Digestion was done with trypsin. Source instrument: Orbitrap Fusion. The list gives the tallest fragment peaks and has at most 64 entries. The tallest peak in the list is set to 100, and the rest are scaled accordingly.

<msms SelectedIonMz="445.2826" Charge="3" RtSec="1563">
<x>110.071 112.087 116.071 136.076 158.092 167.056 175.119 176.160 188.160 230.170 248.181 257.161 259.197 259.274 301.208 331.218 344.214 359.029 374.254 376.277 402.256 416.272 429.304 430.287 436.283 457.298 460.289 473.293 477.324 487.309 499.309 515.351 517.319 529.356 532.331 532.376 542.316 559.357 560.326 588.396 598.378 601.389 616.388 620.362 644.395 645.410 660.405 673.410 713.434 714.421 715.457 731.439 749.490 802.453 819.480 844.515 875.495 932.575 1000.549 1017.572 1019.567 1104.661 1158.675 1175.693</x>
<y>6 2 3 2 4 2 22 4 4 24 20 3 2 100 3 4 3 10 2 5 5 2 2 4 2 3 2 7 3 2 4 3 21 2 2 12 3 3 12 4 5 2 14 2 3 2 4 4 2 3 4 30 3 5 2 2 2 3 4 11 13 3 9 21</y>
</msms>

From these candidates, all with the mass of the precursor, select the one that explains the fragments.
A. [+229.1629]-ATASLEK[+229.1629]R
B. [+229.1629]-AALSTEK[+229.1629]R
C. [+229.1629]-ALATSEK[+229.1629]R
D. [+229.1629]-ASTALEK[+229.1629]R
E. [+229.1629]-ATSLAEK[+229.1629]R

Choice A ([+229.1629]-ATASLEK[+229.1629]R). The matched b and y ions number 11 for A, 7 for B, 7 for C, 8 for D and 9 for E.

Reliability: fairly confident
Interpreted peaks: Imm-R-NH3 112.087 | y1-NH3 158.092 | y1 175.119 | tag ion 230.170 | b1 301.208 | y3 2+ 331.218 | b2 402.256 | b3 473.293 | y2-NH3 515.351 | y7 2+ 517.319 | a4 532.331 | y2 532.376 | b4-H2O 542.316 | b4 560.326 | y3-NH3 644.395 | b5 673.410 | b6 802.453 | y5-NH3 844.515 | y6 932.575